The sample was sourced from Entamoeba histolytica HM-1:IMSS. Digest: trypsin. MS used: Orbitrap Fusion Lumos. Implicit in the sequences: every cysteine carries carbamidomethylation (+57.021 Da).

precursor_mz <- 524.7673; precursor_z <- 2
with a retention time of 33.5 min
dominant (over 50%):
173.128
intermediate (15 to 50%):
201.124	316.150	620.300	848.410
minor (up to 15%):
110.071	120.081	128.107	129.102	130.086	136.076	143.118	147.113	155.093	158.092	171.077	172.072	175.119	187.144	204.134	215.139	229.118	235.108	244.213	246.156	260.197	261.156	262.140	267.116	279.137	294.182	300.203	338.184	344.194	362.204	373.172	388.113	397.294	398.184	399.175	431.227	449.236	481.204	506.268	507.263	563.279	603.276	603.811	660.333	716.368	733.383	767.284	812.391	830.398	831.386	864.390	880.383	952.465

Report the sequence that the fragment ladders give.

The neutral mass is 1047.520 Da for the 2+ precursor at m/z 524.7673.

The y series goes from the C-terminus, and its starting value is water plus a proton (19.018):
y1 147.113: +128.095 = K
y2 204.134: +57.021 = G
y3 261.156: +57.022 = G
y4 362.204: +101.048 = T
y5 449.236: +87.032 = S
y6 563.279: +114.043 = N
y7 620.300: +57.021 = G
y8 733.383: +113.083 = L/I
y9 848.410: +115.027 = D
Delta mass, final y ion to intact peptide (MH+): 200.12 = possibly L/I + S, or T + V

b-ion ladder, read starting at the N-terminus, from a single proton (1.007):
b2 201.124: +200.117 = possibly L/I + S, or T + V
b3 316.150: +115.026 = D

Combined: [200.117]DLGNSTGGK. These steps give only the mass of each gap. Leu and Ile weigh the same, so both are written L.

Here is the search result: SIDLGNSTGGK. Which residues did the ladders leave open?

The gap of 200.117 is SI, calculated 200.116.
The whole peptide comes to 1047.520 Da, against 1047.520 measured.

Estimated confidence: secure
Ions assigned:
147.113	y1
204.134	y2
261.156	y3
362.204	y4
449.236	y5
563.279	y6
620.300	y7
733.383	y8
848.410	y9
201.124	b2
316.150	b3
129.102	y1-H2O
130.086	y1-NH3
344.194	y4-H2O
431.227	y5-H2O
603.276	y7-NH3
830.398	y9-H2O
831.386	y9-NH3
173.128	a2
172.072	GN internal
229.118	ID internal